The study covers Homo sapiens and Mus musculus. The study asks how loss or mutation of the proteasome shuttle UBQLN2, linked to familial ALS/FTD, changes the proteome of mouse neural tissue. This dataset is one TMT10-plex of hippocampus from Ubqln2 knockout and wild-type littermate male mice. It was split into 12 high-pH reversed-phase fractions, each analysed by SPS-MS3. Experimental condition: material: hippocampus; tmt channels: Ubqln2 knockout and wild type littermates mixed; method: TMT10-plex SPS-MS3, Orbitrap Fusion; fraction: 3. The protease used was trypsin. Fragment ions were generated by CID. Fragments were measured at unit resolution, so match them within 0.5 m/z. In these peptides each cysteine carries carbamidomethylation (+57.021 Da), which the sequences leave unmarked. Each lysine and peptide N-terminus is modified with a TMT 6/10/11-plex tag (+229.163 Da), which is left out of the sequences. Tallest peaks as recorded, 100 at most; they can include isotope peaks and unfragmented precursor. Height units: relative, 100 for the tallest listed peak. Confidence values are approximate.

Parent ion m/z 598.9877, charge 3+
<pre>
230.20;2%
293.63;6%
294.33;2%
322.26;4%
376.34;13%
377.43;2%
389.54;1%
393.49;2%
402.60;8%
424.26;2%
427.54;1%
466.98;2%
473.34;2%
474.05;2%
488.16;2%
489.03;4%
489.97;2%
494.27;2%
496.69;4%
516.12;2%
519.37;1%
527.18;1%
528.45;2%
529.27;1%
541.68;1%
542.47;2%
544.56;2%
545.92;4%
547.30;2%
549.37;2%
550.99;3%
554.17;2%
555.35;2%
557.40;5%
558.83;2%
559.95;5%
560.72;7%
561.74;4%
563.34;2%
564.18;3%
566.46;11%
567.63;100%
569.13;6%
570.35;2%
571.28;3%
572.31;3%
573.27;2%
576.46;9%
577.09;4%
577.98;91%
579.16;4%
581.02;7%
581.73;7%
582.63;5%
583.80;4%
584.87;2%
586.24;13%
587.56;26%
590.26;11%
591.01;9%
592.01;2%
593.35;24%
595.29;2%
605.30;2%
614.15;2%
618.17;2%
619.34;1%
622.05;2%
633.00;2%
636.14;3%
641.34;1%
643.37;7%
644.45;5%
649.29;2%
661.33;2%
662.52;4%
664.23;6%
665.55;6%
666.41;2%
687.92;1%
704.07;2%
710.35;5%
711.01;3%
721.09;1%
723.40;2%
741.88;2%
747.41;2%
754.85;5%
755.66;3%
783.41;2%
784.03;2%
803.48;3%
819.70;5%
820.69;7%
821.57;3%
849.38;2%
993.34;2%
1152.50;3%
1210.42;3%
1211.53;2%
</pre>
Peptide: SM[+15.9949]LSPSGSCGPIK
Estimated probability: 99%
Mods: oxidation on M2 | Chemical formula: C70[13C]8H133N17[15N]2O24S2 | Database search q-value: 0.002 | Protein match: General transcription factor II-I (Gtf2i, Q9ESZ8) | Position in protein: 207-219 | Taxon: Mus musculus | Measured neutral mass: 1793.941 Da | Residues the ladder does not order: S1-S4, P5-S8, P11-I12
Peak identities:
y1	376.34
y1 iso1	377.43
y9²⁺	566.46
b9-H2O²⁺	567.63
b9²⁺	576.46
y3	586.24
precursor-H2O³⁺	593.35
y4	643.37
b4	664.23
y5	803.48
b9	1152.50